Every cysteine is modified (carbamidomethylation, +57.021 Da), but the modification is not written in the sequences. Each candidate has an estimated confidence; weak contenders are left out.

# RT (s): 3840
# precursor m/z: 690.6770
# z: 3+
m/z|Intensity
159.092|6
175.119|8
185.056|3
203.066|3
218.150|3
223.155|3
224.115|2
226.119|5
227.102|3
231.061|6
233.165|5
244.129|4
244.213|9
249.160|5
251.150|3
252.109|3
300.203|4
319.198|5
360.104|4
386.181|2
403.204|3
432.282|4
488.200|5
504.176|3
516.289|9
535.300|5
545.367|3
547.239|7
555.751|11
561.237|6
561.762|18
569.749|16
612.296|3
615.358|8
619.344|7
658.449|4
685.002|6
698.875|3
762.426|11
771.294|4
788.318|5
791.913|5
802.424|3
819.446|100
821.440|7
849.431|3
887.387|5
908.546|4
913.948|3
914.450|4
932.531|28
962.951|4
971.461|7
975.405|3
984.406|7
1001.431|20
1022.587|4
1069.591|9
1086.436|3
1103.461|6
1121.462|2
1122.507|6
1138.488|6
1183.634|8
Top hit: KDEDWNVNHIGFVLNNR
Reliability: 99%
Modifications: none | Formula: C91H136N28O28 | Monoisotopic mass: 2069.0079 Da | Cleavages seen: 15 of 16 | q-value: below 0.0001 | Precursor neutral mass: 2069.009 Da
Fragment assignments: 175.119 y(1), 403.204 y(3), 516.289 y(4), 615.358 y(5), 762.426 y(6), 819.446 y(7), 932.531 y(8), 1069.591 y(9), 535.300 y(9)++, 1183.634 y(10), 698.875 y(12)++, 791.913 y(13)++, 849.431 y(14)++, 913.948 y(15)++, 971.461 y(16)++, 244.129 b(2), 488.200 b(4), 788.318 b(6), 887.387 b(7), 1001.431 b(8), 1138.488 b(9), 569.749 b(9)++, 386.181 y(3)-NH3, 802.424 y(7)-NH3, 962.951 y(16)-NH3++, 226.119 b(2)-H2O, 227.102 b(2)-NH3, 771.294 b(6)-NH3, 984.406 b(8)-NH3, 1121.462 b(9)-NH3, 561.237 b(9)-NH3++, 685.002 p-NH3+++, 223.155 internal HI-CO, 224.115 internal NH-CO, 251.150 internal HI, 252.109 internal NH, 360.104 internal DED, 159.092 imm(W), 914.450 y(15)++ isotope

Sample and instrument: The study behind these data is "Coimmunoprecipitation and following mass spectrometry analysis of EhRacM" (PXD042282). The biological source of the sample is Entamoeba histolytica HM-1:IMSS. Sample conditions: strain: HM-1:IMSS; material: trophozoites; genotype: HA-EhRacM overexpression; treatment: DSP crosslinking; medium: BIS medium; extract: anti-HA co-immunoprecipitation eluate. Proteins were cut into peptides with trypsin. The measurements were made on Orbitrap Fusion Lumos.